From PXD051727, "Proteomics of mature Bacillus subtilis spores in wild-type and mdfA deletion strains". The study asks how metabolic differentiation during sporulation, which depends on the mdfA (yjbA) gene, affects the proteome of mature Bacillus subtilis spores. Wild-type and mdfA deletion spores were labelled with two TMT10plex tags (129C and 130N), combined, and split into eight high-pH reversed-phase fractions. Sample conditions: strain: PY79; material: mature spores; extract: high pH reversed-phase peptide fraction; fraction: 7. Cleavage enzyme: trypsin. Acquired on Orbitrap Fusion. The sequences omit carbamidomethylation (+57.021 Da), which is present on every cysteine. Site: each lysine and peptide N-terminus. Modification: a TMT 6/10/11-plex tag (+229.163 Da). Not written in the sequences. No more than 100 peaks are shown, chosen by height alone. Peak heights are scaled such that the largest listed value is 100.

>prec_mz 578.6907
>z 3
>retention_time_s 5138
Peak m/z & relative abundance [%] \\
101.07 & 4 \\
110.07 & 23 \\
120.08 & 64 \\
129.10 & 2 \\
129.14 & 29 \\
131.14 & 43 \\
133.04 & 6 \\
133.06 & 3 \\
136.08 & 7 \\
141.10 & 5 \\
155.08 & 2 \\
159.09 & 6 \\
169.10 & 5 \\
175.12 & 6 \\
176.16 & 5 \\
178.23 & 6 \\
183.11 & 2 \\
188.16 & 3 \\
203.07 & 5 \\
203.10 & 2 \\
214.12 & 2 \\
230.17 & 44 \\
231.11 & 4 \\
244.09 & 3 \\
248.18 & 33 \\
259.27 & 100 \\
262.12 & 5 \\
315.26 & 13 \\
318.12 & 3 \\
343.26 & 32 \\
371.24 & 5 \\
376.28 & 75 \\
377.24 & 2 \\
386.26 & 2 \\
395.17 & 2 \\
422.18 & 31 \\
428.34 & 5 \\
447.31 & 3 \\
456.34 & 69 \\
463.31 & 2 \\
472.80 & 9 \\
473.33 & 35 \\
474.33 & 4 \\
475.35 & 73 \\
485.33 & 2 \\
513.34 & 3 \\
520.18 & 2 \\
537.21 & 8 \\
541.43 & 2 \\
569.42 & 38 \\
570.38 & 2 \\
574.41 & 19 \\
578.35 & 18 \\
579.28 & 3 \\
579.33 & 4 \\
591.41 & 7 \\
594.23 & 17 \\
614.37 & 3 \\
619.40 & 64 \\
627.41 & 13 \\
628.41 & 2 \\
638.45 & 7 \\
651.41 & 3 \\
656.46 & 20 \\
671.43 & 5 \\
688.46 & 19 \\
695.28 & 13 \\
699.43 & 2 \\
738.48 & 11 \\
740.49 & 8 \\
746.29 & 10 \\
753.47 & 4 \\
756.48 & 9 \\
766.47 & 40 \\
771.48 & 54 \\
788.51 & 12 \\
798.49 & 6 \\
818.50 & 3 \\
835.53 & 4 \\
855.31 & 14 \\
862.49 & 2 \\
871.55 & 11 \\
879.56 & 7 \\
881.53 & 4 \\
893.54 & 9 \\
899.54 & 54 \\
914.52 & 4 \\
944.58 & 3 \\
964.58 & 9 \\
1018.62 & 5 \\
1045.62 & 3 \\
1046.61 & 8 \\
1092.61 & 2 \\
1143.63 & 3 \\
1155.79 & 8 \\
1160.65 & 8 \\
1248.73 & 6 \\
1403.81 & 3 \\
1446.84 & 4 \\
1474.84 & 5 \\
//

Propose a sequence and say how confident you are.
1) LLLSDQFNVVK, 99%

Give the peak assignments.
- y1, 376.28
- y2, 475.35
- b2, 456.34
- immonium F, 120.08
- b5, 771.48
- b6, 899.54
- cleaved tag, 230.17
- reporter, 131.14
- b3, 569.42
- b1, 343.26
- reporter, 129.14
- b4, 656.46
- y4, 688.46
- y3, 574.41
- a1, 315.26
- a6, 871.55
- b8, 1160.65
- b7, 1046.61
- b4-H2O, 638.45
- a2, 428.34
- int. FN, 262.12
- y4-NH3, 671.43
- int. SD, 203.07
- a7, 1018.62
- y5, 835.53
- immonium Q, 101.07
- b5-H2O, 753.47
- b6-H2O, 881.53
- y5-NH3, 818.50
- int. DQ, 244.09
- b8-NH3, 1143.63
- int. NV, 214.12
- a3, 541.43

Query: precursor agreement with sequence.
The theoretical m/z is 578.6904, which gives an error of +0.6 ppm.

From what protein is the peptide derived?
Cortical fragment-lytic enzyme (sleL, P37531), residues 417 to 427; number of other genes with the same peptide: 1.